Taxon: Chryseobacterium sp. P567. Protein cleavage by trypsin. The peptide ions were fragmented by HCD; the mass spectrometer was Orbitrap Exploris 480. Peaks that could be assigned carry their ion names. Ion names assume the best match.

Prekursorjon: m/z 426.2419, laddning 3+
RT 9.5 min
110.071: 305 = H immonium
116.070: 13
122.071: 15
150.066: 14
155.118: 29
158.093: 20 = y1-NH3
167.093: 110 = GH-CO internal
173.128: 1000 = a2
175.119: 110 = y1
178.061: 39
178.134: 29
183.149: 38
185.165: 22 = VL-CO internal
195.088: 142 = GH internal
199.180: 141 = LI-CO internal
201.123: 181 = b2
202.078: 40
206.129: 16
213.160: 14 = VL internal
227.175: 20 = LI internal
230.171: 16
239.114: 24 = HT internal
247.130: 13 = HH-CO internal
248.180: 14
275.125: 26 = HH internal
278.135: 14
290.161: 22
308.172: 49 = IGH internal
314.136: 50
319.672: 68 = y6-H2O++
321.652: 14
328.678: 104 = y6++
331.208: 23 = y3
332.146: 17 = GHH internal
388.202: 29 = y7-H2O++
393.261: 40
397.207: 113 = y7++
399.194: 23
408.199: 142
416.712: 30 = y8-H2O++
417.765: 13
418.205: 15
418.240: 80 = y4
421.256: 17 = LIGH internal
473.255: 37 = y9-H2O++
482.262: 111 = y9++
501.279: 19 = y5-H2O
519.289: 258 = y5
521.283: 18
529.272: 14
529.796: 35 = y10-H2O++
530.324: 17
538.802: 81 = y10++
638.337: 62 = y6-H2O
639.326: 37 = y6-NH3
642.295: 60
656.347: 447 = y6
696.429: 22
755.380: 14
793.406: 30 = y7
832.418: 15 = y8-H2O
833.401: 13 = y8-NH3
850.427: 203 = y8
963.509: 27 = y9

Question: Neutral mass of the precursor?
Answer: Computed: 1275.704 Da. Method: (m/z − 1.00728) × 3.

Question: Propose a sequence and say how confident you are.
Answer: TVLIGHHTSGVR, probability 99%

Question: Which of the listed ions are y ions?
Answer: y1, y3, y4, y5, y6, y7, y8, y9 and y10.

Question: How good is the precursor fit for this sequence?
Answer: With a calculated m/z of 426.2422, the error comes to -0.7 ppm.